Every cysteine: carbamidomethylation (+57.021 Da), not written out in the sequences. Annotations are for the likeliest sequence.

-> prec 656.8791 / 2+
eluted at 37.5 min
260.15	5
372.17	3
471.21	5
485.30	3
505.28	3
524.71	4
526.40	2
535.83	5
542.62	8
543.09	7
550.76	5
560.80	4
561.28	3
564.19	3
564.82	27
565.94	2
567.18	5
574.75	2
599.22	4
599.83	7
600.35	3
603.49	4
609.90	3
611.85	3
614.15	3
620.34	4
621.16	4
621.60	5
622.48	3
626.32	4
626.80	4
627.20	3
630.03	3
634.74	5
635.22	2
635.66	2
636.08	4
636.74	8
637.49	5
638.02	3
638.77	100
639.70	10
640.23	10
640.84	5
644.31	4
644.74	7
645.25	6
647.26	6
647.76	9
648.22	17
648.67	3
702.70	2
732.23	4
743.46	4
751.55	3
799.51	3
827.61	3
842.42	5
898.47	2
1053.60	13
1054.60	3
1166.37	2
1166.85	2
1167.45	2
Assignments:
y2+ 260.15
precursor-H2O++ 647.76
y6+ 743.46
b7+ 827.61
y7+ 842.42
b9+ 1053.60
b9+ isotope 1054.60
Candidate: IEEVVRTPEIK 0.90
PTMs: none
Chemical formula: C58H101N15O19
Calculated monoisotopic mass: 1311.7398 Da
Mass error: +2.9 ppm
Matched intensity: 10%
Backbone bonds with an ion: 4 of 10
Observed mass: 1311.744 Da
Residues the ladder does not order: I1-V4, R6-T7, P8-E9, I10-K11

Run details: The biological material was derived from Arabidopsis thaliana. Experimental condition: strain: Col-0; material: seedlings; time: 12 days growth; extract: Strep-Tactin affinity purification of TST-AGO1 complexes. The protease used was trypsin. The instrument in this experiment was Orbitrap Fusion; ions were fragmented by CID. Fragments were measured at unit resolution, so match them within 0.5 m/z.